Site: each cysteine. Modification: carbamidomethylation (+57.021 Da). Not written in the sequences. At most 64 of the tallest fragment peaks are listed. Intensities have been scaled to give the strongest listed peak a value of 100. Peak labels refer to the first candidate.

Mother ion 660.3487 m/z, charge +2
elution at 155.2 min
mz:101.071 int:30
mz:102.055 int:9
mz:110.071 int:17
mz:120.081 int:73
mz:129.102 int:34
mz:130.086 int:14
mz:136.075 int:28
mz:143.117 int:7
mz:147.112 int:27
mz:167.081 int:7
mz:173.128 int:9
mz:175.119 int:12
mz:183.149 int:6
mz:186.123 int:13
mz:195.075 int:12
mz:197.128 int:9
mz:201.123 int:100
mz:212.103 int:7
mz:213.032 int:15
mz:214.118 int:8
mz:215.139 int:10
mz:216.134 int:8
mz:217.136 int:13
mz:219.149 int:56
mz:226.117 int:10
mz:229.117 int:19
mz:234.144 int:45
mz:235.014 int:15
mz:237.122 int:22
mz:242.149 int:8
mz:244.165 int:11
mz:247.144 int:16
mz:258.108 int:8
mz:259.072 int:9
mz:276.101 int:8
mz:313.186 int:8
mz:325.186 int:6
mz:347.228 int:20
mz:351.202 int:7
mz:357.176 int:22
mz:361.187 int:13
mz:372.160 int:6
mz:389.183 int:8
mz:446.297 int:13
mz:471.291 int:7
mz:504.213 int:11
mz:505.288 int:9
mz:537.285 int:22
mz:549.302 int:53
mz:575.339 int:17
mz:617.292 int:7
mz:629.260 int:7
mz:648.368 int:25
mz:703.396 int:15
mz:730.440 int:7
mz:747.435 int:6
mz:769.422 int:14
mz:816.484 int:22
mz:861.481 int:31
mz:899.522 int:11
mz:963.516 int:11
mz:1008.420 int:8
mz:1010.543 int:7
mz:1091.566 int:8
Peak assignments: imm(Q) 101.07, imm(E) 102.06, y1-H2O 129.10, y1-NH3 130.09, y1 147.11, a2 201.12, y2-H2O 216.13, b2 229.12, y2 234.14, y3 347.23, b3 357.18, int IQM(+15.99) 389.18, y4 446.30, b4 504.21, y9-H2O(2+) 537.29, y5 575.34, b5 617.29, y6 703.40, y7 816.48, y8-CH4SO 899.52, y8 963.52, y9 1091.57
Best hit: DIQM(+15.99)LQEVISK, near certain
PTMs: oxidation on M4
Formula: C56H98N14O20S
Monoisotopic mass: 1318.6803 Da
Intensity explained: 43%
Bonds covered: 9 of 10
Protein: Hsp90 co-chaperone Cdc37 (cdc37, Q7ZV56)
Location: 313-323
Organism: Danio rerio
Observed mass: 1318.683 Da
Order taken from the database: D1-I2

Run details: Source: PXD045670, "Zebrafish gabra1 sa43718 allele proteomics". The analysed material came from Danio rerio. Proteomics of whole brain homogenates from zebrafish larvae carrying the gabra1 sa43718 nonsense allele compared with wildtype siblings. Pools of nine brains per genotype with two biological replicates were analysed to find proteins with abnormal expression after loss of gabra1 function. Sample details: material: whole brain homogenate. The peptides come from proteins digested with trypsin. Mass spectrometer used: Q Exactive.